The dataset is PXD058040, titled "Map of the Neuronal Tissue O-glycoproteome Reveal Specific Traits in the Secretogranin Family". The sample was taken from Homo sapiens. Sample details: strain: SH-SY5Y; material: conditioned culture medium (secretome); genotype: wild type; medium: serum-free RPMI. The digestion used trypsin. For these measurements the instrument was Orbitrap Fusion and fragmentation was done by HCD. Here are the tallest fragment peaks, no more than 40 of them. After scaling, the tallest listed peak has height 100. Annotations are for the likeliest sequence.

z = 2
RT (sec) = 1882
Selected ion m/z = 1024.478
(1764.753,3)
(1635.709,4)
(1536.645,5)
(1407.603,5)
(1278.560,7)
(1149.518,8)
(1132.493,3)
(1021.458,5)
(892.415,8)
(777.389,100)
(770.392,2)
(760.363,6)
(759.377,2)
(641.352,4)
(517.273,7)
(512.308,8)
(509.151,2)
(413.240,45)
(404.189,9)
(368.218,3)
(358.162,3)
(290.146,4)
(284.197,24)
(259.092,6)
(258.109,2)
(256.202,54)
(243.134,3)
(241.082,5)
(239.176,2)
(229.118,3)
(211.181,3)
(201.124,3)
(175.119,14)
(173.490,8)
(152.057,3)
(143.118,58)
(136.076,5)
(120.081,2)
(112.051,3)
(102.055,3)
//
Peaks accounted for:
- 175.119: y1+
- 290.146: y2+
- 404.189: y3+
- 517.273: y4+
- 777.389: y6+
- 892.415: y7+
- 1021.458: y8+
- 1149.518: y9+
- 1278.560: y10+
- 1407.603: y11+
- 1536.645: y12+
- 1635.709: y13+
- 1764.753: y14+
- 284.197: b2+
- 413.240: b3+
- 512.308: b4+
- 641.352: b5+
- 770.392: b6+
- 759.377: y6-H2O+
- 760.363: y6-NH3+
- 1132.493: y9-NH3+
- 143.118: a1+
- 256.202: a2+
- 201.124: int(EV-CO)
- 229.118: int(EV)
- 241.082: int(EE-H2O)
- 243.134: int(IE)
- 258.109: int(EQ)
- 259.092: int(EE)
- 358.162: int(EVE)
- 102.055: imm(E)
- 136.076: imm(Y)
Sequences that fit:
1. [Carbamidomethyl]-IIEVEEEQEDPYLNDR (prob. 0.75)